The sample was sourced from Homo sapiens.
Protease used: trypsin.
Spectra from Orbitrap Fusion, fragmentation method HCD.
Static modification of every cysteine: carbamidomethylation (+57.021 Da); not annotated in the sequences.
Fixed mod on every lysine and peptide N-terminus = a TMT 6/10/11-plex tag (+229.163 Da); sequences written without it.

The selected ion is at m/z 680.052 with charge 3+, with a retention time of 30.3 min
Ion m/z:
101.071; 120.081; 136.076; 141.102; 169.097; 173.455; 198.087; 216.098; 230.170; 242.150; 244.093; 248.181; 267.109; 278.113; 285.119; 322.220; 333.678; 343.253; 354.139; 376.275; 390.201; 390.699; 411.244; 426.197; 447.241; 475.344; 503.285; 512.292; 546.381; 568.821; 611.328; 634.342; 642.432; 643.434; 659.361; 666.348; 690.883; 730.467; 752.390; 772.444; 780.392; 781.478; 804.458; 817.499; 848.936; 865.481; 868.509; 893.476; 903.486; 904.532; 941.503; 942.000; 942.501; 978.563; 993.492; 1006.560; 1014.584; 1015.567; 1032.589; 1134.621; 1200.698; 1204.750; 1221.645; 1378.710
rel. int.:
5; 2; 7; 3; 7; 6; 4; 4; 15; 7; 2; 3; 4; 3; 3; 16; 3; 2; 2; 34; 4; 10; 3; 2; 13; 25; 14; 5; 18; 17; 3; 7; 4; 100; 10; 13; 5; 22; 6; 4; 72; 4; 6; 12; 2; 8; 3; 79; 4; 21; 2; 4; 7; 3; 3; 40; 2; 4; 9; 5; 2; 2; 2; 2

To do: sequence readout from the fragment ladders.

Precursor m/z 680.052 at 3+ works out to 2037.134 Da neutral mass.

Stepping through the y ions from the C-terminus, beginning from water plus a proton (19.018):
y1 376.275: +357.257 = K(+229.16)
y2 475.344: +99.069 = V
y3 546.381: +71.037 = A
y4 643.434: +97.053 = P
y5 730.467: +87.033 = S
y6 817.499: +87.032 = S
y7 904.532: +87.033 = S
y8 1032.589: +128.057 = Q
Last y ion to MH+: 1005.55 = an unresolved gap

b-ion ladder, read starting at the N-terminus, from a single proton (1.007):
b1 390.201: +389.194 = C(+57.02) with the terminal +229.16
b2 503.285: +113.084 = L/I
b3 666.348: +163.063 = Y
b4 780.392: +114.044 = N
b5 893.476: +113.084 = L/I
b6 1006.560: +113.084 = L/I
b7 1134.621: +128.061 = Q
b8 1221.645: +87.024 = S

It matches CIYNLLQSSSPAVK, which is 2037.133 Da by calculation. Telling L from I takes more than these masses.

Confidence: very high
Fragment ions:
mz,ion
101.071,immonium Q
136.076,immonium Y
141.102,int PA-CO
169.097,int PA
198.087,int QS-H2O
216.098,int QS
230.170,tag ion
242.150,int LQ
278.113,int YN
322.220,y4^2
376.275,y1
390.201,b1
475.344,y2
503.285,b2
546.381,y3
643.434,y4
666.348,b3
730.467,y5
780.392,b4
817.499,y6
865.481,a5
893.476,b5
904.532,y7
978.563,a6
1006.560,b6
1014.584,y8-H2O
1015.567,y8-NH3
1032.589,y8
1134.621,b7
1221.645,b8